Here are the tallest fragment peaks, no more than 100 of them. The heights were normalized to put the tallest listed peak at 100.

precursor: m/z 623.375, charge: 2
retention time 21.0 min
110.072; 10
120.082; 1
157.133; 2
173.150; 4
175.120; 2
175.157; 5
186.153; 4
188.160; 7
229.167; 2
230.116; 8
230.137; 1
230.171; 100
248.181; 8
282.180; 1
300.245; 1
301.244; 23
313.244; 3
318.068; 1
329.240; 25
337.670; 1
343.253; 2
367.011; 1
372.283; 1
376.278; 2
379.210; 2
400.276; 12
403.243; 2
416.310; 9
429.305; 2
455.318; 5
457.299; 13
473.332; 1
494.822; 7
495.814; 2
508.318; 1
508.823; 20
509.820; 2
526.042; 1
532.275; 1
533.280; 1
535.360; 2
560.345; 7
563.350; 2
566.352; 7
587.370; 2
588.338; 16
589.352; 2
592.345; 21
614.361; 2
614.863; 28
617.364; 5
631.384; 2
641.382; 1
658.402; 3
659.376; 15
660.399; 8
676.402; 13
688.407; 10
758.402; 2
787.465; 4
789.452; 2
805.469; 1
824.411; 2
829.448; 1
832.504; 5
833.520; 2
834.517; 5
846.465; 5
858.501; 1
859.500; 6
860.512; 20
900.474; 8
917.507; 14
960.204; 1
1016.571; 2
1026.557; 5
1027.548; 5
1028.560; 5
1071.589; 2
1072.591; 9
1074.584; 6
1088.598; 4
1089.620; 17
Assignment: (tmt)-VAGMAK(tmt)PN
Confidence: very high, 99%
Also possible: none
Modifications: a TMT 6/10/11-plex tag on the N-terminus and a TMT 6/10/11-plex tag on K6
Formula: C49[13C]8H98N12[15N]2O14S
Theoretical neutral mass: 1244.7317 Da
Protein match: Fatty acid-binding protein, adipocyte (FABP4, P15090)
Residues: 33-40
Species: Homo sapiens
Measured neutral mass: 1244.735 Da
Residues the ladder does not order: P7-N8
Interpreted peaks: y2 (230.12), intact tag (230.17), a1 (301.24), b1 (329.24), a2 (372.28), b2 (400.28), a3 (429.31), b3 (457.30), b6(2+) (508.82), a4 (560.35), y3 (587.37), b4 (588.34), p-H2O(2+) (614.36), p-NH3(2+) (614.86), internal GMAK(tmt) (617.36), a5 (631.38), y4-NH3 (641.38), y4 (658.40), b5 (659.38), y5 (789.45), y6-NH3 (829.45), y6 (846.47), y7-NH3 (900.47), y7 (917.51)

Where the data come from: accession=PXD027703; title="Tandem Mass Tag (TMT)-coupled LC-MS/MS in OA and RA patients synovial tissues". Organism: Homo sapiens. Conditions of this sample: run type: fraction series; material: synovial tissue; mixed groups: rheumatoid arthritis pools and osteoarthritis pools; extract: high pH reversed-phase peptide fraction. Protease for the digest: trypsin. Recorded with HCD fragmentation (instrument: Q Exactive).